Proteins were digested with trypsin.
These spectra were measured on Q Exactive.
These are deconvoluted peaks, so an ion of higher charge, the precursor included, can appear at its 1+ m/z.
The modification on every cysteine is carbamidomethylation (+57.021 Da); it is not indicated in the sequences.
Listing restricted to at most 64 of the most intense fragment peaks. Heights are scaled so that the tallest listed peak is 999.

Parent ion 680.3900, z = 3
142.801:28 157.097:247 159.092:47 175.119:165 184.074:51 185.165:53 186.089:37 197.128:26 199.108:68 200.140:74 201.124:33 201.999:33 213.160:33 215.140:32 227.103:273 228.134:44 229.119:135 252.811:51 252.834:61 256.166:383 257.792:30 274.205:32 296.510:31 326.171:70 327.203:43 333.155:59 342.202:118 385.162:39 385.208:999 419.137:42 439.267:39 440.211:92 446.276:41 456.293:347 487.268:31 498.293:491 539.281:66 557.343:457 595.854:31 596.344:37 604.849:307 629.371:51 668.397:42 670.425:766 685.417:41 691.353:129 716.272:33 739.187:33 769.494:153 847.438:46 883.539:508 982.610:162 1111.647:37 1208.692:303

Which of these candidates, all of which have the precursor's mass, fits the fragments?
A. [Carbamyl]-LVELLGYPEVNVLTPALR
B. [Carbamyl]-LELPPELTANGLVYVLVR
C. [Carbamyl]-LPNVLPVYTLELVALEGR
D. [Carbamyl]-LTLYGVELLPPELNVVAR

A
The b and y ion matches total 15 for A, 2 for B, 2 for C and 2 for D.

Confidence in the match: 90%
Assignments: 157.097 (b1) | 175.119 (y1) | 185.165 (internal-VL-CO) | 197.128 (internal-LT-H2O) | 199.108 (internal-TP) | 201.124 (internal-VE-CO) | 213.160 (internal-VL) | 215.140 (internal-LT) | 227.103 (internal-PE) | 229.119 (internal-VE) | 256.166 (b2) | 326.171 (internal-PEV) | 327.203 (y6-NH3++) | 342.202 (internal-VEL) | 385.208 (b3) | 439.267 (y4-NH3) | 440.211 (internal-PEVN) | 456.293 (y4) | 498.293 (b4) | 539.281 (internal-PEVNV) | 557.343 (y5) | 595.854 (y11-H2O++) | 596.344 (y11-NH3++) | 604.849 (y11++) | 668.397 (b6) | 670.425 (y6) | 769.494 (y7) | 883.539 (y8) | 982.610 (y9) | 1111.647 (y10) | 1208.692 (y11)